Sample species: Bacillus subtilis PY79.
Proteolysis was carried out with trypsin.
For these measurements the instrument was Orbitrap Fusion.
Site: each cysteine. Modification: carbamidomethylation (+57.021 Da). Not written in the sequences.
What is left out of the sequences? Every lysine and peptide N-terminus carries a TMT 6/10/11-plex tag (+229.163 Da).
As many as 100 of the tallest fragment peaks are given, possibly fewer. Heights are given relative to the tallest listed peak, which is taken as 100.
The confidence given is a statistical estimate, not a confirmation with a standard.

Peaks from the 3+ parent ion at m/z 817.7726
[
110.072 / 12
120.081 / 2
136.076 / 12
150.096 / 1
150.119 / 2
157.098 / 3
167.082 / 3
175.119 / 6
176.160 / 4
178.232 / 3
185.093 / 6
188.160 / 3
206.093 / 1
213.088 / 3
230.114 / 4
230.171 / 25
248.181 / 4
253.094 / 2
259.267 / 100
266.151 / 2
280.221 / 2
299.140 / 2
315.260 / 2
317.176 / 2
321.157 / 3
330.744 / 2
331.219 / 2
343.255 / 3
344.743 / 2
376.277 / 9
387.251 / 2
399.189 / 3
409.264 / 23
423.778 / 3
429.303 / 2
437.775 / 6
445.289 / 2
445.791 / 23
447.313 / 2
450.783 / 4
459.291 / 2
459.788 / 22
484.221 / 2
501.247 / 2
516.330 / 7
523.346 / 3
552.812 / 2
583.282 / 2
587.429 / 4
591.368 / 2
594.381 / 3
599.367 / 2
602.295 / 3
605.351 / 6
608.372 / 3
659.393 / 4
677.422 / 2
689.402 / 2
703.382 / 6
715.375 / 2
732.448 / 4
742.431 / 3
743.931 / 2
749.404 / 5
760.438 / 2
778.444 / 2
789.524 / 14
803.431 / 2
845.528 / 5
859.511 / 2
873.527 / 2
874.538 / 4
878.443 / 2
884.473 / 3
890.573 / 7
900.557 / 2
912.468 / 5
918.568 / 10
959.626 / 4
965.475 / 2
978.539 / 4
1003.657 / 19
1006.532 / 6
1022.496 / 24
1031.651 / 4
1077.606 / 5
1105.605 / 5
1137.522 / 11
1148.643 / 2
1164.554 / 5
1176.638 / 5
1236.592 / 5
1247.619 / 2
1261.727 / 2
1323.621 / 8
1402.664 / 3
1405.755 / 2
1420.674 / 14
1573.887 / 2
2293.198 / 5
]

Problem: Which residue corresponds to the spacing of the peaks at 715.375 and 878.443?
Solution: A difference of 163.068 is observed; it matches tyrosine (Y), residue mass 163.063.

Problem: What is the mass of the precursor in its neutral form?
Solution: 2450.296 Da, where the mass equals 3 times (m/z − 1.00728).

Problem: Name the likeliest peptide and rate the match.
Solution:
* KTETIPSVN(deam)GSYLTYYR	99%

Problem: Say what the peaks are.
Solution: 230.171 -> whole tag, 1022.496 -> y8, 409.264 -> b3++, 459.788 -> b4++, 1003.657 -> a5, 1420.674 -> y12, 789.524 -> a3, 136.076 -> Y immonium, 1137.522 -> y9, 918.568 -> b4, 1323.621 -> y11, 890.573 -> a4, 516.330 -> b5++, 175.119 -> y1, 1236.592 -> y10, 1031.651 -> b5, 450.783 -> b4-H2O++, 587.429 -> b1, 321.157 -> y2-NH3, 1402.664 -> y12-H2O, 602.295 -> y4, 399.189 -> internal PSVN(deam), 608.372 -> b7++, 900.557 -> b4-H2O, 878.443 -> y6, 1573.887 -> b11, 965.475 -> y7, 484.221 -> y3-NH3, 778.444 -> b11-H2O++, 344.743 -> b2++, 599.367 -> b7-H2O++, 715.375 -> y5, 501.247 -> y3, 743.931 -> b10++

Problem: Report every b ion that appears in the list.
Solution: b1, b2, b3, b4, b5, b7, b10 and b11.

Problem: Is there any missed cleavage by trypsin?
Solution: Yes, 1; the enzyme did not cut after K1.

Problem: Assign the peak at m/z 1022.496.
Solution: mz=1022.496; ion=y8; description=the last 8 residues (GSYLTYYR), charge 1+